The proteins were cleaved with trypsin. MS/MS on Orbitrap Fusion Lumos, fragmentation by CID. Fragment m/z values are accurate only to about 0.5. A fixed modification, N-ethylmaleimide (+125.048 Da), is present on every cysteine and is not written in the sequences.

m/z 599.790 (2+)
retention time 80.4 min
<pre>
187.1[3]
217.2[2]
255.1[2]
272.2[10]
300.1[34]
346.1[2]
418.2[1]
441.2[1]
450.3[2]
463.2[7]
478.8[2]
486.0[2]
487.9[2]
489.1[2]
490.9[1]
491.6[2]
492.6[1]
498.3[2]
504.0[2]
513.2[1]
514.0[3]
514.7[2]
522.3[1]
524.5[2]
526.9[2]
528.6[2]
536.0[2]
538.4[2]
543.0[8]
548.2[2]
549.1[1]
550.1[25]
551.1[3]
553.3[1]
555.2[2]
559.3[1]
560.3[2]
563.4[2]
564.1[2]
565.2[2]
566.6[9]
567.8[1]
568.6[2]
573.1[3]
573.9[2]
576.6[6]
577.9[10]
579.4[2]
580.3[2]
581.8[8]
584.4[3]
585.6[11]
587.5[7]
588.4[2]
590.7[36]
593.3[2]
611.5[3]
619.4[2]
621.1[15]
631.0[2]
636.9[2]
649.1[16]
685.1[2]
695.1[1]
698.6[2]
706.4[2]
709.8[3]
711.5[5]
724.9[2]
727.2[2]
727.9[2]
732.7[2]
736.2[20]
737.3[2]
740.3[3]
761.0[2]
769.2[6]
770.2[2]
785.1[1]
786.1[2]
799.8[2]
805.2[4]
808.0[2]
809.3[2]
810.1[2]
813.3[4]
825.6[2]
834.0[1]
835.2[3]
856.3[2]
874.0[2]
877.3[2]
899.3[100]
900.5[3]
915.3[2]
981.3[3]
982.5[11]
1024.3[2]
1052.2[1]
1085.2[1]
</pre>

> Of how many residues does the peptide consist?
Peptide length = 9 residues.

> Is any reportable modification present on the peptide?
None.

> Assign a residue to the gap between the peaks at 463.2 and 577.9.
The observed gap, 114.7, agrees with the residue mass of aspartate (D), 115.0.

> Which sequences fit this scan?
LWYDAPMFR - 0.99

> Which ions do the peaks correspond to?
550.1 -> y4, 621.1 -> y5, 736.2 -> y6, 899.3 -> y7, 543.0 -> y8 2+, 300.1 -> b2, 463.2 -> b3, 577.9 -> b4, 649.1 -> b5, 1024.3 -> b8, 631.0 -> b5-H2O, 272.2 -> a2, 590.7 -> parent-H2O 2+, 551.1 -> y4 13C, 737.3 -> y6 13C, 900.5 -> y7 13C

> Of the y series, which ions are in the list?
y4, y5, y6, y7 and y8.

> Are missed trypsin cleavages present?
No.

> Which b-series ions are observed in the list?
b2, b3, b4, b5 and b8.

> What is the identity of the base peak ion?
The ion observed at m/z 899.3 is y7. It represents the last 7 residues (YDAPMFR), charge 1+.